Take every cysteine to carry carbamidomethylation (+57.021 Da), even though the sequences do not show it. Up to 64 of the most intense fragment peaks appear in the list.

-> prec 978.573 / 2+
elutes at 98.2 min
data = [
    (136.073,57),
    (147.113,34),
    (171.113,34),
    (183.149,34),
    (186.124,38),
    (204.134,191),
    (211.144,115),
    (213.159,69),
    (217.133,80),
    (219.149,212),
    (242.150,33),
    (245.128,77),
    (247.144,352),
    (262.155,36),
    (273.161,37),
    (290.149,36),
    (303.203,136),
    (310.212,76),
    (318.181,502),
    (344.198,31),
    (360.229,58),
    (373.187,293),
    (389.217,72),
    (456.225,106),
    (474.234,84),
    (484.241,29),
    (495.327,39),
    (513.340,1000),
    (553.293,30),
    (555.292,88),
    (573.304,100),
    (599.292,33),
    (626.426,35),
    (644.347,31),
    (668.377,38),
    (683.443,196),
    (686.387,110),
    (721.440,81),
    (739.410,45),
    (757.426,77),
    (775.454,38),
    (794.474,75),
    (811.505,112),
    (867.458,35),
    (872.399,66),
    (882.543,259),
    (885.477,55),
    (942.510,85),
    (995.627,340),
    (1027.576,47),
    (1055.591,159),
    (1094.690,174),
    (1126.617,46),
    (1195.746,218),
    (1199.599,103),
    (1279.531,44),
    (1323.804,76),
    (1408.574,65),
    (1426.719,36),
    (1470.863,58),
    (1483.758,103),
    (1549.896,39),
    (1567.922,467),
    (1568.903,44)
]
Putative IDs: {"FVAAPFQTVLAQGIPLVGK": "99%"}
PTMs: none; Chemical formula: C94H150N22O23; Matched intensity: 76%; Backbone bonds with an ion: 16 of 18; Protein: Signal peptidase complex subunit 2 (SMACR_00241, A0A8S9A1E2); Location: 161-179; Observed mass: 1955.131 Da; Order not shown by the fragments: F1-V2, P15-L16
Peaks accounted for:
147.113: y1
183.149: internal IP-CO
186.124: y2-H2O
204.134: y2
211.144: internal IP
213.159: internal VL
217.133: internal PF-CO
219.149: a2
242.150: internal VAA
245.128: internal PF
247.144: b2
303.203: y3
310.212: internal PLV
318.181: b3
373.187: internal PFQ
389.217: b4
474.234: internal PFQT
513.340: y5
573.304: internal PFQTV
626.426: y6
683.443: y7
686.387: internal PFQTVL
775.454: y15-H2O++
794.474: y8-NH3
811.505: y8
882.543: y9
995.627: y10
1094.690: y11
1195.746: y12
1323.804: y13
1470.863: y14
1549.896: y15-H2O
1567.922: y15
Likely also present: VAGINPYTNPDGDLVEDYESWFNYR, 3+, precursor 978.78. Ions: b2 171.113, y4 599.292, y6 872.399, y9 1279.531, y10 1408.574

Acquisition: Taxonomy: Sordaria macrospora. The sample: strain: R19027 (wild type); genotype: wild type; genome: PRJNA391581; material: mycelium; time: 7 days; medium: BMM liquid medium; method: trypsin digestion, pH 8. Proteolytic enzyme: trypsin.